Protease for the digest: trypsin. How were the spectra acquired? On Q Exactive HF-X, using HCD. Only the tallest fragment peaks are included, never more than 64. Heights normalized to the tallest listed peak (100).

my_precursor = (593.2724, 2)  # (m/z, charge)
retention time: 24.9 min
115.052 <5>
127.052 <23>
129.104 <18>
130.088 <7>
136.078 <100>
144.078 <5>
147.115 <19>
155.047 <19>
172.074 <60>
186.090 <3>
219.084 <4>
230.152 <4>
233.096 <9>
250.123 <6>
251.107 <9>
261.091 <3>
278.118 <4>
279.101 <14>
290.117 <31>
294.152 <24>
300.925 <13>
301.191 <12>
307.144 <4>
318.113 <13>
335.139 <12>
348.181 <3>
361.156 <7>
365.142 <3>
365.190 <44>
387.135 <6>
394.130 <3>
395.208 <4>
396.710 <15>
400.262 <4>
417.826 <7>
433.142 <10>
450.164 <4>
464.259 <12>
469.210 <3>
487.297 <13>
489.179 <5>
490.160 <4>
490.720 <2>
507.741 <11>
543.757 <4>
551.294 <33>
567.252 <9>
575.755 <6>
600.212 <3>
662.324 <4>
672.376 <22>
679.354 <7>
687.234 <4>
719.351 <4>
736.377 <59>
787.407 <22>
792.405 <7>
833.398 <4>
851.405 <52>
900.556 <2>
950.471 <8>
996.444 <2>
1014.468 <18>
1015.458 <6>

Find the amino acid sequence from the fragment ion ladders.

Taking the precursor at m/z 593.2724 with its charge of 2+, we get a neutral mass of 1184.530 Da.

Reading the y ions from the C-terminus, with water plus a proton (19.018) as the start:
y1 147.115: +128.097 = K
y2 294.152: +147.037 = M(+15.99)
y3 365.190: +71.038 = A
y4 464.259: +99.069 = V
y5 551.294: +87.035 = S
y6 679.354: +128.060 = Q
y7 736.377: +57.023 = G
y8 851.405: +115.028 = perhaps D
y9 1014.468: +163.063 = Y
Step from the last y ion to MH+: 171.07 = a gap, perhaps G + N

b ions: N-terminus first, starting mass one proton (1.007):
b2 172.074: +171.067 = a gap, perhaps G + N
b3 335.139: +163.065 = Y
b4 450.164: +115.025 = perhaps D

The steps fix (171.067 Da)Y(115.025 Da)GQSVAM[Oxidation]K, where a mass stands for residues that they leave open.

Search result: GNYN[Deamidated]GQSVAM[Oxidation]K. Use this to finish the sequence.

- GN: calculated 171.064, observed 171.067
- N[Deamidated]: calculated 115.027, observed 115.025
Calculated mass 1184.513 Da; observed 1184.530 Da.

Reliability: 0.99
Marked peaks:
m/z 129.104: y1-H2O
m/z 130.088: y1-NH3
m/z 136.078: imm. Y
m/z 144.078: a2
m/z 147.115: y1
m/z 155.047: b2-NH3
m/z 172.074: b2
m/z 186.090: int. GQ
m/z 219.084: int. AM[Oxidation]
m/z 230.152: y2-CH4SO
m/z 250.123: int. NY-CO
m/z 251.107: int. YN[Deamidated]-CO
m/z 278.118: int. NY
m/z 279.101: int. YN[Deamidated]
m/z 294.152: y2
m/z 301.191: y3-CH4SO
m/z 307.144: a3
m/z 318.113: b3-NH3
m/z 335.139: b3
m/z 365.190: y3
m/z 400.262: y4-CH4SO
m/z 433.142: b4-NH3
m/z 450.164: b4
m/z 464.259: y4
m/z 487.297: y5-CH4SO
m/z 489.179: b5-H2O
m/z 490.160: b5-NH3
m/z 507.741: y9++
m/z 551.294: y5
m/z 662.324: y6-NH3
m/z 672.376: y7-CH4SO
m/z 679.354: y6
m/z 719.351: y7-NH3
m/z 736.377: y7
m/z 787.407: y8-CH4SO
m/z 833.398: y8-H2O
m/z 851.405: y8
m/z 950.471: y9-CH4SO
m/z 1014.468: y9